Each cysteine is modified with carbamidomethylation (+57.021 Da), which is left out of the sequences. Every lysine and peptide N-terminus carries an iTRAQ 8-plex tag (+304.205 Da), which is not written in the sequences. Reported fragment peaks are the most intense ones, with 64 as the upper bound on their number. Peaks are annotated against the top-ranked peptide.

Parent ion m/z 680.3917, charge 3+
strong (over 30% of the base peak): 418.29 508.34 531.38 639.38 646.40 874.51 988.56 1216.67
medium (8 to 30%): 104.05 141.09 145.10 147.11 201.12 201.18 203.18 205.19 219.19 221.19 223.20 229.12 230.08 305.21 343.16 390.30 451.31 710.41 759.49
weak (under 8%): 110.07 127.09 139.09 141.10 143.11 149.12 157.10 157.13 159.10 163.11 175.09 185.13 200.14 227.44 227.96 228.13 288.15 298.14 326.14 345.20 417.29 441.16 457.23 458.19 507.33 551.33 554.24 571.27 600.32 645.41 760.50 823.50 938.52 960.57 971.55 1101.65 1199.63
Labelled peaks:
* 451.31 = y1 +K
* 508.34 = y2 +G
* 639.38 = y3 +M
* 710.41 = y4 +A
* 823.50 = y5 +L
* 938.52 = y6 +D
* 418.29 = b1 +I
* 531.38 = b2 +L
* 646.40 = b3 +D
* 759.49 = b4 +I
* 874.51 = b5 +D
* 988.56 = b6 +N
* 1216.67 = b8 +ID
* 1199.63 = b8-NH3
* 390.30 = a1
* 960.57 = a6
* 157.13 = internal-LA-CO
* 185.13 = internal-LA
* 200.14 = internal-NI-CO
* 201.12 = internal-LD-CO
* 228.13 = internal-NI
* 229.12 = internal-LD
* 230.08 = internal-DN
* 343.16 = internal-IDN
* 457.23 = internal-LDID
* 458.19 = internal-DIDN
* 104.05 = imm. M
* 305.21 = cleaved tag
Proposed peptides:
1. ILDIDNIDLAMGK (99%)
Chemical formula: C76[13C]14H155N21[15N]2O27S | Calculated mass: 2038.1594 Da | Precursor error: -3.0 ppm | Matched intensity: 71% | Bonds covered: 12 of 12 | Neutral mass: 2038.153 Da | Order taken from the database: none

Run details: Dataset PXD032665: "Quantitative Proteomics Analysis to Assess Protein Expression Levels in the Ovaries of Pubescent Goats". The sample was sourced from Capra hircus. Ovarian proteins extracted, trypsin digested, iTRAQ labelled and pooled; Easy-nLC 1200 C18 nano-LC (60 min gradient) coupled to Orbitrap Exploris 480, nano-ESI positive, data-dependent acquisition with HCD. The sample: strain: Anhui white goat; material: ovary; itraq mix: prepubertal and pubertal ovaries. Cleavage enzyme: trypsin.